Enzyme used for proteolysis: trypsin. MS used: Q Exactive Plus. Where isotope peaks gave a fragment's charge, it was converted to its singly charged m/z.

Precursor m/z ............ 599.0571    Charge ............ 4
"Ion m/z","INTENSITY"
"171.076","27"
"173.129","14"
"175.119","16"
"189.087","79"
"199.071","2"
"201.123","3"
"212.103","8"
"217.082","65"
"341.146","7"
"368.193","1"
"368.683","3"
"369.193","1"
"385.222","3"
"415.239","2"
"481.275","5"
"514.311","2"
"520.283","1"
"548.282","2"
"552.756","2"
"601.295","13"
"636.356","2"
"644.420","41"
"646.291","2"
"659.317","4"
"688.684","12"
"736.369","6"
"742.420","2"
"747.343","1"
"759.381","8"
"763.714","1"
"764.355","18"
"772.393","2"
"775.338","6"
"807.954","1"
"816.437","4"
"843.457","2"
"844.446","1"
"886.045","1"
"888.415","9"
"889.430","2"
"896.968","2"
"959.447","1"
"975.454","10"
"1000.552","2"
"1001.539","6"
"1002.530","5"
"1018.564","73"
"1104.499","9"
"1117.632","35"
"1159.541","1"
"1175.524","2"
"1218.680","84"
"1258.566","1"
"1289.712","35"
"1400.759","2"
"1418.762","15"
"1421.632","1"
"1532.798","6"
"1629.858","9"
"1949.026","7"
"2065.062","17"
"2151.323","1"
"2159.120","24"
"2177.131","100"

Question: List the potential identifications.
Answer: SEIDRYPNEATVGTTDIVTRR [99%]

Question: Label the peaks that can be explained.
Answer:
- y1, 175.12
- y5, 644.42
- y8++, 481.28
- y9, 1018.56
- y10, 1117.63
- y11, 1218.68
- y12, 1289.71
- y13, 1418.76
- y14, 1532.80
- y15, 1629.86
- y16++, 896.97
- y17, 1949.03
- y18+++, 688.68
- y19, 2177.13
- b2, 217.08
- b5, 601.30
- b6, 764.36
- b8, 975.45
- b9, 1104.50
- b9++, 552.76
- b10, 1175.52
- y3-NH3, 415.24
- y4-NH3, 514.31
- y6-NH3, 742.42
- y9-H2O, 1000.55
- y9-NH3, 1001.54
- y12-H2O++, 636.36
- y13-H2O, 1400.76
- y19-H2O, 2159.12
- b2-H2O, 199.07
- b11-H2O, 1258.57
- a2, 189.09
- int TV-CO, 173.13
- int TV, 201.12
- int PN, 212.10
- int PNE, 341.15
- int IDR, 385.22
- int IDRY, 548.28

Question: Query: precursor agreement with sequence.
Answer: Error in ppm: +0.4 (calculated m/z 599.0568).

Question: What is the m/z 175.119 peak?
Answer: m/z 175.119 = y1; the last residue (R), charge 1+.